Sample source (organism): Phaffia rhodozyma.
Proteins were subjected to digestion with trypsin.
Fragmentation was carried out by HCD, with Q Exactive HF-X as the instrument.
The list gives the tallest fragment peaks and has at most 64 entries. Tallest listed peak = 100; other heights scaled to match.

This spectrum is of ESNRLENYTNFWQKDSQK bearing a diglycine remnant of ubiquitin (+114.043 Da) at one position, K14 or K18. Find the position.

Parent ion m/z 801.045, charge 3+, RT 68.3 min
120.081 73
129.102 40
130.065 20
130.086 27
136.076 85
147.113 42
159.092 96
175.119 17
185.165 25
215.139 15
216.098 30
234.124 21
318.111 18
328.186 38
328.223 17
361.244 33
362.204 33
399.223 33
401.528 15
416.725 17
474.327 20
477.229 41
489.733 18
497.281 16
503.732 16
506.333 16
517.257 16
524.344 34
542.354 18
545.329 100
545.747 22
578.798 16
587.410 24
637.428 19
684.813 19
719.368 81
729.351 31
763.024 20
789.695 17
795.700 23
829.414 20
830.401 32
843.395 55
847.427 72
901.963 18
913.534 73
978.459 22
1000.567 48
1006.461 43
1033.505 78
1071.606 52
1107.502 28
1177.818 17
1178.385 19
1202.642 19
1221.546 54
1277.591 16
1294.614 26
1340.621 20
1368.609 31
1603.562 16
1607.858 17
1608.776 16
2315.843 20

For y1 at 147.113, y3 at 362.204 and y4 at 477.229, K14 gives a match and placement on K18 gives none. Site assignment: K14 (ESNRLENYTNFWQK(gg)DSQK).

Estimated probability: 99%
What each peak is: imm(F) = 120.081, y1-H2O = 129.102, y1-NH3 = 130.086, imm(Y) = 136.076, y1 = 147.113, imm(W) = 159.092, internal TN = 216.098, y3 = 362.204, y4 = 477.229, b8++ = 503.732, y7++ = 517.257, b9-NH3++ = 545.747, b11++ = 684.813, y5 = 719.368, b6 = 729.351, y6-H2O = 829.414, y6-NH3 = 830.401, b7 = 843.395, y6 = 847.427, a8 = 978.459, b8 = 1006.461, y7 = 1033.505, b9 = 1107.502, b10 = 1221.546, y9-NH3 = 1277.591, y9 = 1294.614, a11 = 1340.621, b11 = 1368.609